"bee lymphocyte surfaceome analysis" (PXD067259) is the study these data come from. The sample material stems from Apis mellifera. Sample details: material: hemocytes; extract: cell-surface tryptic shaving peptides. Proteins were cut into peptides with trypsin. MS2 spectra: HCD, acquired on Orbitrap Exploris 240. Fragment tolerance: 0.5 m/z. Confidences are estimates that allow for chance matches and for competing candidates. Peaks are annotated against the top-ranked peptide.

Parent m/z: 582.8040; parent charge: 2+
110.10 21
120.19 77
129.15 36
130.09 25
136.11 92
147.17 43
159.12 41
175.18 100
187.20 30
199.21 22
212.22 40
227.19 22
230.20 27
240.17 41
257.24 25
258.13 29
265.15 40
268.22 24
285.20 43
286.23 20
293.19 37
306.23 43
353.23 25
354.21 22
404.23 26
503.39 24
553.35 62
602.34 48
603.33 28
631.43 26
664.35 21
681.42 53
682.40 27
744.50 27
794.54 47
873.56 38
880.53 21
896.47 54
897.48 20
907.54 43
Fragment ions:
| m/z | ion |
|---|---|
| 175.18 | y1 |
| 553.35 | y4 |
| 681.42 | y5 |
| 794.54 | y6 |
| 907.54 | y7 |
| 258.13 | b2 |
| 285.20 | y2-H2O |
| 268.22 | y4-H2O^2 |
| 664.35 | y5-NH3 |
| 240.17 | b2-H2O |
| 353.23 | b3-H2O |
| 230.20 | a2 |
| 136.11 | Imm-Y |
Suggested sequence: QELLQSYQR
Confidence: 99%
PTMs: none | Chemical formula: C50H81N15O17 | Calculated mass: 1163.5935 Da | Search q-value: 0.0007 | Protein match: Ribosomal protein L19 (rpl19, A0A7M7LQA9) | Location: 182-190 | Species: Apis mellifera | Order taken from the database: Q1-E2, S6-Q8